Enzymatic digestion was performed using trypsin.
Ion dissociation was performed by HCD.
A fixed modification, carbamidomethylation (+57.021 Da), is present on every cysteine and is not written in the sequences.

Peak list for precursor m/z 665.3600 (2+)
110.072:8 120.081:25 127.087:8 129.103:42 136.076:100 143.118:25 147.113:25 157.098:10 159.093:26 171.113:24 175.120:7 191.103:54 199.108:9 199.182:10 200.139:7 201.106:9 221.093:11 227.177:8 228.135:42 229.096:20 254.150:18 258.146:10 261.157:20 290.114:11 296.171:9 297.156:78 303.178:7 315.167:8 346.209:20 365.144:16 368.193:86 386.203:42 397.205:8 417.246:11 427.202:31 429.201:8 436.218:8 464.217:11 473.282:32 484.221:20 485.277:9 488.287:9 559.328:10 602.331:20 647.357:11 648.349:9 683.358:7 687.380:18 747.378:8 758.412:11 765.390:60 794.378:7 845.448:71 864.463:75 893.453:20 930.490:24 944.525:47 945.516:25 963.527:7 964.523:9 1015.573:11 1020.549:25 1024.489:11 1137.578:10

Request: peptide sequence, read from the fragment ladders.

Precursor: m/z 665.3600; charge: 2+; neutral mass: 1328.705 Da.

Reading from the C-terminal end, the y series starts at water plus a proton (19.018):
y1 147.113: +128.095 = K
y3 346.209: +199.096 = a gap consistent with A + Q
y4 417.246: +71.037 = A
y5 488.287: +71.041 = A
y6 559.328: +71.041 = A
y7 687.380: +128.052 = Q
y8 758.412: +71.032 = A
y9 845.448: +87.036 = S
y10 944.525: +99.077 = V
Whole peptide (MH+) minus the last y ion: 385.19 = a gap of unknown composition

b ladder as read from the N-terminus, with a proton (1.007) as the base:
b2 228.135: +227.128 = a gap consistent with A + R, or L/I + N, or Q + V
b3 315.167: +87.032 = S
b4 386.203: +71.036 = A
b5 485.277: +99.074 = V

Reading, N- to C-terminus: <227.128>SAVSAQAAA<199.096>K (unresolved stretches are given as masses).

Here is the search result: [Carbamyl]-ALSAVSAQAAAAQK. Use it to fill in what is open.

227.128 = [Carbamyl]-AL (calculated 227.127)
199.096 = AQ (calculated 199.096)
The peptide's calculated mass is 1328.705 Da.

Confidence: 0.99
Fragment ions: y1-H2O = 129.103, y1 = 147.113, a2 = 200.139, b2 = 228.135, y2-NH3 = 258.146, b3-H2O = 297.156, b3 = 315.167, y3 = 346.209, b4-H2O = 368.193, b4 = 386.203, y4 = 417.246, b5 = 485.277, y5 = 488.287, y6 = 559.328, y7 = 687.380, y8 = 758.412, y9 = 845.448, y10 = 944.525
Apparently also in the isolation window: GSYGVVYEAVAGR (2+, m/z 664.34): y1 = 175.120, y3 = 303.178, b4 = 365.144, b5 = 464.217, y5 = 473.282, y6 = 602.331, y7 = 765.390, y8 = 864.463, y9 = 963.527, y10 = 1020.549